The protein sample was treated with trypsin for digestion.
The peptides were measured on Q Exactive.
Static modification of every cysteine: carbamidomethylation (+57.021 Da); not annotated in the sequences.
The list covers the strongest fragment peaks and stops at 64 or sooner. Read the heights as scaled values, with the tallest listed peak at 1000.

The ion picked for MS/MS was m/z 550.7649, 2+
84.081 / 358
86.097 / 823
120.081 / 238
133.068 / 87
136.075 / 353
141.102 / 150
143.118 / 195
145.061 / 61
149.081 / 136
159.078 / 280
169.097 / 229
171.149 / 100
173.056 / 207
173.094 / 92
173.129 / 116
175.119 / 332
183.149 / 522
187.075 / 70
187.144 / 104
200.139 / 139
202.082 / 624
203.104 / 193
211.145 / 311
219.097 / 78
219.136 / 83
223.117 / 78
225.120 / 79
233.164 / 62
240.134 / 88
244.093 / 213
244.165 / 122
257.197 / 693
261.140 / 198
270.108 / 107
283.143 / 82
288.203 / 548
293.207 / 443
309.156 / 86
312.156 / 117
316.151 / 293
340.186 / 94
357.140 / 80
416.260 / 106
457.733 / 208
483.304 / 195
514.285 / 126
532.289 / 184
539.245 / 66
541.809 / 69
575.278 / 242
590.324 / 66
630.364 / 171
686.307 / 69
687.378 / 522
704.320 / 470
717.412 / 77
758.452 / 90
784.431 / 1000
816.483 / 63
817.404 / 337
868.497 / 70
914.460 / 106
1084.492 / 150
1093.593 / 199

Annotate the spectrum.
y1+ (175.12), y2+ (288.20), y5+ (575.28), y6+ (704.32), y7+ (817.40), y8+ (914.46), y8++ (457.73), y6-H2O+ (686.31), a2+ (159.08), internal PLE (340.19), L/I immonium (86.10)

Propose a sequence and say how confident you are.
DAPLEGDDLR, probability 99%

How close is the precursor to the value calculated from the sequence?
Calculated m/z 550.7646 implies an error of +0.6 ppm.